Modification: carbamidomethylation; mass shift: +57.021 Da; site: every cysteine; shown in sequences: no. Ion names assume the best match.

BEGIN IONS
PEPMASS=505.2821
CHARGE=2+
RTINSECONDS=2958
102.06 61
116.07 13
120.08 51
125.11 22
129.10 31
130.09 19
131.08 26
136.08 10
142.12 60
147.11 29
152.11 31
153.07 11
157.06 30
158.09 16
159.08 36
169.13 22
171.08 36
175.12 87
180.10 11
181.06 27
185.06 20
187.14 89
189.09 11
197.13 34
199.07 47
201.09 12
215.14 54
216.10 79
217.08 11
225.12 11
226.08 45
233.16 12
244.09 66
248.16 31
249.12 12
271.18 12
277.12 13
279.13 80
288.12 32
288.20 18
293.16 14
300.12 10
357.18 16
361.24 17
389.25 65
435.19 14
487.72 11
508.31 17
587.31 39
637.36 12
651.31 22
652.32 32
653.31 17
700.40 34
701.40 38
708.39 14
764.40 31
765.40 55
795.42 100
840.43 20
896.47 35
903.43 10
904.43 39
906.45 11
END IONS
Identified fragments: 102.06: E immonium, 120.08: F immonium, 129.10: y1-H2O, 130.09: y1-NH3, 147.11: y1, 187.14: a2, 197.13: b2-H2O, 215.14: b2, 248.16: y2, 288.12: internal SAE, 361.24: y3, 435.19: internal SAEF, 508.31: y4, 637.36: y5, 708.39: y6, 795.42: y7, 896.47: y8
Suggested sequence: LTSAEFLTK (prob. 0.99)
PTMs: none; Chemical formula: C46H76N10O15; Calculated mass: 1008.5492 Da; Precursor mass error: +0.5 ppm; Share of listed intensity explained: 32%; Bond coverage: 8 of 8; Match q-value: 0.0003; Protein match: GrpE protein homolog (Bm2566, A0A0H5S2D7); Position in protein: 69-77; Neutral mass: 1008.550 Da; Order taken from the database: none
Looks chimeric with: NELM[+15.9949]DTIR, 2+, precursor 504.24. Ions: 175.12: y1, 244.09: b2, 288.20: y2, 357.18: b3, 389.25: y3, 651.31: y5, 764.40: y6

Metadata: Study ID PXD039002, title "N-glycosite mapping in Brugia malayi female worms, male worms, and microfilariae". organism=Brugia malayi. Recorded for this sample: material: microfilariae; time: microfilariae; treatment: PNGase F deglycosylation in 18O water; extract: total tryptic peptides (no enrichment). Proteins were cut into peptides with trypsin. Mass spectrometer Q Exactive, fragmentation HCD.